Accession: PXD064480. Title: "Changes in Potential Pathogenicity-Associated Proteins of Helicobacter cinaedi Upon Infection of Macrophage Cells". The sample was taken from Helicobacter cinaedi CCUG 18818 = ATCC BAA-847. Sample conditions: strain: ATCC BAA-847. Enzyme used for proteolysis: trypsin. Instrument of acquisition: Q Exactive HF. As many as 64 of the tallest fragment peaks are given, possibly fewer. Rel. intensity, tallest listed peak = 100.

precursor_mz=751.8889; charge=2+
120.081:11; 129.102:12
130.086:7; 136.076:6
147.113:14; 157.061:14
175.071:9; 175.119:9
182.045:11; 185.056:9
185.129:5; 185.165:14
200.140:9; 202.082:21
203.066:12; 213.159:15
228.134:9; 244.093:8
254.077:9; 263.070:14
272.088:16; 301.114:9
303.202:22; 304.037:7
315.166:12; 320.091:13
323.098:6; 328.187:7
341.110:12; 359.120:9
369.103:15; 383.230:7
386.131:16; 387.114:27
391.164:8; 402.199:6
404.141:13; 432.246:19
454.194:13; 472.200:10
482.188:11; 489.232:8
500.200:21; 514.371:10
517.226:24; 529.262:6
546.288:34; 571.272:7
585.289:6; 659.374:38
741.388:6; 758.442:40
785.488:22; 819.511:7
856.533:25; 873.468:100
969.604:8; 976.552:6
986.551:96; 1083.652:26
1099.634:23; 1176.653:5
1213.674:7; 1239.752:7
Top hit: N[+0.9840]SSNLLDVLNEGVK [fairly high]
Modifications: deamidation on N1 | Calculated mass: 1501.7624 Da | Mass error: +0.6 ppm | Intensity explained: 68% | Bonds covered: 11 of 13 | Neutral mass: 1501.763 Da
Matched peaks: {"y1-H2O": 129.102, "y1-NH3": 130.086, "y1": 147.113, "a2": 175.071, "b2-H2O": 185.056, "VL-CO internal": 185.165, "NL-CO internal": 200.140, "SN internal": 202.082, "b2": 203.066, "VL internal": 213.159, "NL internal": 228.134, "NE internal": 244.093, "b3-H2O": 272.088, "NEG internal": 301.114, "y3": 303.202, "SNL internal": 315.166, "LDV internal": 328.187, "b4-H2O": 386.131, "b4-NH3": 387.114, "SSNL internal": 402.199, "b4": 404.141, "y4": 432.246, "a5": 489.232, "b5-NH3": 500.200, "b5": 517.226, "y5-NH3": 529.262, "y5": 546.288, "y6": 659.374, "y7": 758.442, "y8": 873.468, "y9": 986.551, "y10": 1099.634, "y11": 1213.674}